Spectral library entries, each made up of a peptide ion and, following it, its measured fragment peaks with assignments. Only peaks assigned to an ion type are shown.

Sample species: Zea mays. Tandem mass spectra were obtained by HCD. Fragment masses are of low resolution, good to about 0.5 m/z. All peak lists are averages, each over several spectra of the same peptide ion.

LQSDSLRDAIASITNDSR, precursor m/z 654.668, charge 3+
[132.0,10] <y2++>, [175.2,5] <y1>, [225.2,8] <b2-NH3>, [242.2,11] <b2>, [262.2,38] <y2>
[491.4,6] <y4>, [575.4,4] <y5-NH3>, [592.4,30] <y5>, [593.3,6] <y5 isotope>, [705.5,9] <y6>
[760.2,26] <y14++>, [792.5,25] <y7>, [817.7,10] <y15++>, [852.2,12] <y16-H2O++>, [861.2,100] <y16++>
[863.5,23] <y8>, [864.5,8] <y8 isotope>, [925.2,12] <y17++>, [986.6,15] <b9>, [987.6,5] <b9 isotope>
[1099.6,5] <b10>, [1257.8,5] <b12>
Match confidence: 0.99